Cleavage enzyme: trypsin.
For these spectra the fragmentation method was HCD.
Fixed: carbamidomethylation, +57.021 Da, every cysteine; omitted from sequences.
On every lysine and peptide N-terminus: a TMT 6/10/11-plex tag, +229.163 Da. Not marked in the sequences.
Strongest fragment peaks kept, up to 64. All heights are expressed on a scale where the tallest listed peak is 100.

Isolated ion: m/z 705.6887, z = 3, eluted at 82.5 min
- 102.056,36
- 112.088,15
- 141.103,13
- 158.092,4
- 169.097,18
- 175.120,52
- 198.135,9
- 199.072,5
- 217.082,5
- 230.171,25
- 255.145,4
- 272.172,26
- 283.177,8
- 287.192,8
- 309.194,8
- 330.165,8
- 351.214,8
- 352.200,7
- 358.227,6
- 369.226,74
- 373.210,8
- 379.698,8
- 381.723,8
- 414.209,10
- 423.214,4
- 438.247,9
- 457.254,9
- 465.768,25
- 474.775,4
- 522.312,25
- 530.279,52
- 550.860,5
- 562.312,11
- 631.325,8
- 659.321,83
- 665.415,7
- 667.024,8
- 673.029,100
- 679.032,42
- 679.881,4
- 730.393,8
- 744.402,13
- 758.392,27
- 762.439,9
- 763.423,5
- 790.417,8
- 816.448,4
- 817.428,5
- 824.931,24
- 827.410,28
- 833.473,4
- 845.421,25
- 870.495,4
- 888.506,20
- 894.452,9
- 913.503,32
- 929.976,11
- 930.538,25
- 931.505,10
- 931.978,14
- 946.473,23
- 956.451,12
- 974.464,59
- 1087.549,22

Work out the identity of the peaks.
175.12,y1 +R
272.17,y2 +P
369.23,y3 +P
287.19,b1 +G
358.23,b2 +A
530.28,b4 +GD
659.32,b5 +E
758.39,b6 +V
845.42,b7 +S
974.46,b8 +E
1087.55,b9 +L
790.42,b14(2+)
158.09,y1-17
255.15,y2-17
351.21,y3-18
352.20,y3-17
438.25,y4-98
762.44,y7-98
381.72,y7-98(2+)
833.47,y8-98
465.77,y9-98(2+)
522.31,y10-98(2+)
679.88,y13-98(2+)
744.40,y14-98(2+)
827.41,b7-18
956.45,b8-18
824.93,b15-98(2+)
631.33,a5
730.39,a6
817.43,a7
946.47,a8
673.03,precursor-98(3+)
141.10,int(PA-28)
169.10,int(PA)
199.07,int(SE-18)
217.08,int(SE)
330.17,int(SEL)
102.06,immonium E
112.09,immonium R-17
230.17,tag ion

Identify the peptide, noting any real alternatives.
GAGDEVSELPAPARS(+79.97)PPR (almost certain)

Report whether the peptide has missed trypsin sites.
Yes: after R14 (1 in all).

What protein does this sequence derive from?
Voltage-dependent calcium channel beta subunit-associated regulatory protein (Cbarp, Q66L44), residues 506 to 523.

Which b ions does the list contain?
b1, b2, b4, b5, b6, b7, b8, b9 and b14.